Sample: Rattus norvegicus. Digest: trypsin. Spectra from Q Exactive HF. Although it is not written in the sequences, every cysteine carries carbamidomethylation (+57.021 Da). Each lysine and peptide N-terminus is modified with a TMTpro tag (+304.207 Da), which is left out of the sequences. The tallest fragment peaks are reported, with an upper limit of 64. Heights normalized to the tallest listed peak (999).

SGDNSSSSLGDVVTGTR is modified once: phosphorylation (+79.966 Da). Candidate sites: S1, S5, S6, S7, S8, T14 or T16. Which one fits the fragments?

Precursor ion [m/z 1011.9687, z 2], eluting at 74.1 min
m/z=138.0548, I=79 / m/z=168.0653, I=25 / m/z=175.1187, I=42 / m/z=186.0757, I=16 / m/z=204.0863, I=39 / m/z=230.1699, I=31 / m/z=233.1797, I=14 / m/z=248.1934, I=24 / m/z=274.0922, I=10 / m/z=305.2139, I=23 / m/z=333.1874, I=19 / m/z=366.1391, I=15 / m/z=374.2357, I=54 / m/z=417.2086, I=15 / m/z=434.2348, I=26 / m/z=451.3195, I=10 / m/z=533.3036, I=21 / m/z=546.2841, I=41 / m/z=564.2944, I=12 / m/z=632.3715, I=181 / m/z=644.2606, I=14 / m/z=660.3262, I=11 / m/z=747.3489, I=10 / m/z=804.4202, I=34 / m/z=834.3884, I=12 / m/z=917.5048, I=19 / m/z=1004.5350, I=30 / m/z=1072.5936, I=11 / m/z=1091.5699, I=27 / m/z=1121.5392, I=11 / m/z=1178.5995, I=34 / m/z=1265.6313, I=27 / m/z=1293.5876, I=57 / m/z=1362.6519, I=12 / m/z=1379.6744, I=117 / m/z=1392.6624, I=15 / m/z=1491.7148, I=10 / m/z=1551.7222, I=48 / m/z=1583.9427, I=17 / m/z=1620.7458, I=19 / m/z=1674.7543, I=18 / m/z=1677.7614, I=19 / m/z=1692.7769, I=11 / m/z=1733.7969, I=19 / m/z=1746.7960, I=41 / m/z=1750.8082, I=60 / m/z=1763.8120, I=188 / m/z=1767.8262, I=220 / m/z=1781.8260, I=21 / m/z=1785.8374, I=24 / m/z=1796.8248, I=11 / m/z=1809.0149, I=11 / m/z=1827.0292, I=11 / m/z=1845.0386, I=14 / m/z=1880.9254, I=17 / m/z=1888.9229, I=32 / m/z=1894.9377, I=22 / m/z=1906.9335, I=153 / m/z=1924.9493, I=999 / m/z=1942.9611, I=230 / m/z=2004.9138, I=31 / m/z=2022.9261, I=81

It sits on S1: S(+79.97)GDNSSSSLGDVVTGTR. y13 at 1265.6313, y14 at 1379.6744 and y16 at 1551.7222: consistent with S1, not with S5. Placement on S1 fits y12 at 1178.5995, y14 at 1379.6744 and y16 at 1551.7222; placement on S6 does not. Judged by y12 at 1178.5995, y14 at 1379.6744 and y16 at 1551.7222, the fit is to S1 and not to S7.

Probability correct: 99%
Interpreted peaks: 175.1187 y1; 333.1874 y3; 434.2348 y4; 533.3036 y5; 632.3715 y6; 804.4202 y8; 917.5048 y9; 1004.5350 y10; 1091.5699 y11; 546.2841 y11 2+; 1178.5995 y12; 1265.6313 y13; 1379.6744 y14; 1551.7222 y16; 644.2606 b3; 417.2086 y4-NH3; 1362.6519 y14-NH3; 660.3262 b4-H3PO4; 834.3884 b6-H3PO4; 1121.5392 b9-H3PO4; 1293.5876 b11-H3PO4; 1392.6624 b12-H3PO4; 1491.7148 b13-H3PO4; 2022.9261 p; 305.2139 cleaved tag